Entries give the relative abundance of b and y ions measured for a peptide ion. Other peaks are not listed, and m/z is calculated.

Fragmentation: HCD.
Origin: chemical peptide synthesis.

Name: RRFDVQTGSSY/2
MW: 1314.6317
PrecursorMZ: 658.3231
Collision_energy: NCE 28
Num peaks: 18
182.08 18 y1
269.11 39 y2
313.21 16 b2
356.15 5 y3
401.72 22 b6++
413.17 3 y4
452.24 17 b7++
460.28 4 b3
480.75 15 b8++
514.21 33 y5
524.27 28 b9++
567.79 46 b10++
575.30 100 b4
642.27 9 y6
674.37 12 b5
741.34 41 y7
802.43 5 b6
1159.54 4 y10

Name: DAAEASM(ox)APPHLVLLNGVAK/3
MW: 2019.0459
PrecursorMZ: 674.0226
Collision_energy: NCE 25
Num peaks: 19
147.11 2 y1
187.07 43 b2
218.15 2 y2
258.11 26 b3
387.15 14 b4
458.19 8 b5
532.33 2 y10++
580.86 2 y11++
629.39 89 y12++
664.91 26 y13++
738.42 18 y14++
763.29 8 b8
781.94 79 y15++
813.52 4 y8
817.46 100 y16++
881.98 63 y17++
917.50 40 y18++
1160.71 3 y11
1257.77 7 y12

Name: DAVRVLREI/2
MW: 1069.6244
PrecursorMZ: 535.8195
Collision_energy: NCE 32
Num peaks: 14
132.10 7 y1
187.07 13 b2
286.14 4 b3
393.25 4 y6++
405.75 18 b7++
417.25 6 y3
442.24 6 b4
442.79 3 y7++
470.27 11 b8++
478.31 100 y8++
530.33 10 y4
541.31 7 b5
629.40 18 y5
654.39 10 b6

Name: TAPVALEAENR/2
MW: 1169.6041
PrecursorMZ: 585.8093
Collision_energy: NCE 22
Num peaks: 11
173.09 3 b2
369.21 1 b4
440.25 2 b5
489.24 3 y4
499.77 100 y9++
535.29 1 y10++
553.33 1 b6
618.28 4 y5
731.37 3 y6
802.41 5 y7
998.53 4 y9